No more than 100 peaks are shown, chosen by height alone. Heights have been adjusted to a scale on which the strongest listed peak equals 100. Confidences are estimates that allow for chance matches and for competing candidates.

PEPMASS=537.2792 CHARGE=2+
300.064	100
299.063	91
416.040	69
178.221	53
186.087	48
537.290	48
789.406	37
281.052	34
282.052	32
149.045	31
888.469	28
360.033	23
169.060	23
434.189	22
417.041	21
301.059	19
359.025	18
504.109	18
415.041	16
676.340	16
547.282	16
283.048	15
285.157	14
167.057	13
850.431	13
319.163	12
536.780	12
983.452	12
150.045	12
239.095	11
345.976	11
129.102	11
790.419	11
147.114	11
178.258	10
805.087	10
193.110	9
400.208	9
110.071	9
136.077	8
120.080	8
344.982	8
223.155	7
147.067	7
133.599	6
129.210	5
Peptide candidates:
* GQVLEIN(deam)GDK (prob. 0.99)
Modified residues: deamidation on N7
Chemical formula: C45H76N12O18
Precursor error: +3.5 ppm
Intensity explained: 22%
Backbone bonds with an ion: 6 of 9
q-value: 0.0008
Source protein: Uncharacterized protein (I4F81_007265, A0ACC3C347)
Protein positions: 71-80
Observed mass: 1072.544 Da
Order taken from the database: G1-Q2, L4-E5, G8-D9
Peaks accounted for: 129.10 y(1)-H2O; 147.11 y(1); 169.06 b(2)-NH3; 186.09 b(2); 285.16 b(3); 319.16 y(3); 434.19 y(4); 547.28 y(5); 789.41 y(7); 888.47 y(8)

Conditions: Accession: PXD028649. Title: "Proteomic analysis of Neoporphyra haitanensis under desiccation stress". The sample was prepared from Pyropia haitanensis. Sample details: material: thalli; treatment: hydrated (control). The proteins underwent trypsin digestion. Acquired on Orbitrap Fusion Lumos with HCD.